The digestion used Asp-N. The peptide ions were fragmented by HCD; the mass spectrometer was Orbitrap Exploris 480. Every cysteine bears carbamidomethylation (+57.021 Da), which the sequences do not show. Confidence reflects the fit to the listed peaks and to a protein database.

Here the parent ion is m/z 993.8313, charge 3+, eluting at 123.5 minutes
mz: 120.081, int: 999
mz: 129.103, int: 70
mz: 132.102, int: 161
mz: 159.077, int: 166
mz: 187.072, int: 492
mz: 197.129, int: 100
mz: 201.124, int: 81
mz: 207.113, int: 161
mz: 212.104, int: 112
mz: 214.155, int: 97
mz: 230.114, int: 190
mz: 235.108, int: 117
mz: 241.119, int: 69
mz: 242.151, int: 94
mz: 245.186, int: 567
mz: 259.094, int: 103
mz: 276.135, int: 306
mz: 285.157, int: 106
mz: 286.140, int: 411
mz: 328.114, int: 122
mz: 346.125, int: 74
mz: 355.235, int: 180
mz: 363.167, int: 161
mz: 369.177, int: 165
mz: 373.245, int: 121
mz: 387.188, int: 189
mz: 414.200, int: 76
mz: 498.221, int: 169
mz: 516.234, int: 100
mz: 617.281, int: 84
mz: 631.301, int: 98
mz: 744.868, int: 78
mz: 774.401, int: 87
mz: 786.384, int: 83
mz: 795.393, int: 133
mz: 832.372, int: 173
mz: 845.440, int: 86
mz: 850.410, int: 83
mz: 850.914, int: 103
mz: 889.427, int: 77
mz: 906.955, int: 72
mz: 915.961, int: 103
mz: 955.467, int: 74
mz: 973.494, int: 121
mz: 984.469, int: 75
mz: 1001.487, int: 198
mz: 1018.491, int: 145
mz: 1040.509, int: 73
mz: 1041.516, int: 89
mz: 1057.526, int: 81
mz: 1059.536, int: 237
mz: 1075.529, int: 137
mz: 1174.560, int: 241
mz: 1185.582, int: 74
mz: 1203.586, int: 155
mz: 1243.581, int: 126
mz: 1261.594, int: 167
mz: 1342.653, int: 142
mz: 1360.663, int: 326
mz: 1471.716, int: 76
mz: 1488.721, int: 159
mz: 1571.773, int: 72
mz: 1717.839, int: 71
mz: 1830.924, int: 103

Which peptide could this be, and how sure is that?
  DAVTETNTKVDSVQTQLNGLEESFQLL, near certain

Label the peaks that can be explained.
imm(F) 120.081
y1 132.102
a2 159.077
b2 187.072
int(VT) 201.124
int(SF-CO) 207.113
int(QT-H2O) 212.104
int(QL-CO) 214.155
int(QT) 230.114
int(SF) 235.108
int(QL) 242.151
y2 245.186
int(EE) 259.094
int(FQ) 276.135
int(LNG) 285.157
b3 286.140
int(EES-H2O) 328.114
int(EES) 346.125
y3-H2O 355.235
int(SFQ) 363.167
b4-H2O 369.177
y3 373.245
b4 387.188
int(NGLE) 414.200
b5-H2O 498.221
b5 516.234
b6 617.281
b12^2 631.301
b14^2 744.868
b15-H2O^2 786.384
b15^2 795.393
b8 832.372
b16-H2O^2 850.410
b16-NH3^2 850.914
b17-H2O^2 906.955
b17^2 915.961
b19^2 1001.487
b10-H2O 1041.516
b10 1059.536
b11 1174.560
b12-H2O 1243.581
b12 1261.594
b13-H2O 1342.653
b13 1360.663
b14 1488.721
b15-H2O 1571.773
b16 1717.839
b17 1830.924

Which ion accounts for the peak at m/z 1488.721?
The peak at m/z 1488.721 is b14: the first 14 residues (DAVTETNTKVDSVQ), charge 1+.

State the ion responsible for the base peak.
It is imm(F) at m/z 120.081: the immonium ion of phenylalanine.

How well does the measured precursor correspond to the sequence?
The calculated m/z is 993.8313, so the error is 0.0 ppm.